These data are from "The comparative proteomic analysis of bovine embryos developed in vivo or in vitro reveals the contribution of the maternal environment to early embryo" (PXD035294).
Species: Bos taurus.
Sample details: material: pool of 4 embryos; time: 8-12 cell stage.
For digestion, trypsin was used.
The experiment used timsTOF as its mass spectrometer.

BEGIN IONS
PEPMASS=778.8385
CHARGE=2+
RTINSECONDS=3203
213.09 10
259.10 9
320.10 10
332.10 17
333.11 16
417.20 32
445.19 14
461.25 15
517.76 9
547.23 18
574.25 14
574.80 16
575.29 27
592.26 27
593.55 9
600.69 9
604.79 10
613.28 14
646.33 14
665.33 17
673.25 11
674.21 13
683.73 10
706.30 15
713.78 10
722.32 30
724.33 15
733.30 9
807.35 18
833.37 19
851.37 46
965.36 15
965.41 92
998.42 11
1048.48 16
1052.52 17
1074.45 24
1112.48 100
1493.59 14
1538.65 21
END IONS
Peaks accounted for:
461.25,y3
575.29,y4
722.32,y5
851.37,y6
965.41,y7
1112.48,y8
613.28,y9++
332.10,b3
445.19,b4
592.26,b5
706.30,b6
833.37,y6-H2O
1048.48,y8-CH4SO
574.25,b5-H2O
965.36,b8-NH3
417.20,a4
Candidates, best first: {"SEDLFNEM[Oxidation]NWQK": 0.99}
Modifications: oxidation on M8
Precursor mass error: +0.7 ppm
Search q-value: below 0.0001
Stretches of unproven order: S1-D3, W10-K12